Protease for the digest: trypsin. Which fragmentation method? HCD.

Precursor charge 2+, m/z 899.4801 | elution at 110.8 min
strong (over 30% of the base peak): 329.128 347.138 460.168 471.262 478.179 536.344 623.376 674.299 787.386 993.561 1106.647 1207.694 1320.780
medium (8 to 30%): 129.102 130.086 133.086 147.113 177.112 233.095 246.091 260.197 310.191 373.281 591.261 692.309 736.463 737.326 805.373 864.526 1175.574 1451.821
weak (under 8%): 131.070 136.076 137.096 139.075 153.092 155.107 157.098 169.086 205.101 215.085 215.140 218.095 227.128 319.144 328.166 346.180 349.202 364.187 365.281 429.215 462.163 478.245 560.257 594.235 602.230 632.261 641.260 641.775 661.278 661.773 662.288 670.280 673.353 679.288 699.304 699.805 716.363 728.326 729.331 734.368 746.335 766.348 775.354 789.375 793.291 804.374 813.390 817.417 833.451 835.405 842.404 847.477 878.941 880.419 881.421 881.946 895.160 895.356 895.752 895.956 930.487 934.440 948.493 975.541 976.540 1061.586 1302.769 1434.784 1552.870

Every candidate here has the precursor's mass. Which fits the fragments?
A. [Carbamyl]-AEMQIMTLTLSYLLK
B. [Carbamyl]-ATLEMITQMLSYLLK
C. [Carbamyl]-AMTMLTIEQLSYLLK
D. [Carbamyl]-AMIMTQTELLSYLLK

C

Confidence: near certain, 99%
Peak assignments: [(129.102, "y1-18"), (130.086, "y1-17"), (136.076, "immonium Y"), (147.113, "y1"), (205.101, "MT-28 internal"), (215.085, "MT-18 internal"), (215.140, "LT internal"), (218.095, "a2"), (233.095, "MT internal"), (246.091, "b2"), (260.197, "y2"), (319.144, "a3"), (328.166, "TML-18 internal"), (329.128, "b3-18"), (346.180, "TML internal"), (347.138, "b3"), (364.187, "LSY internal"), (373.281, "y3"), (460.168, "b4-18"), (478.179, "b4"), (536.344, "y4"), (591.261, "b5"), (623.376, "y5"), (674.299, "b6-18"), (692.309, "b6"), (736.463, "y6"), (787.386, "b7-18"), (833.451, "y14-18^2"), (864.526, "y7"), (934.440, "b8"), (976.540, "y8-17"), (993.561, "y8"), (1106.647, "y9"), (1175.574, "b10"), (1207.694, "y10"), (1302.769, "y11-18"), (1320.780, "y11"), (1434.784, "y12-17"), (1451.821, "y12"), (1552.870, "y13")]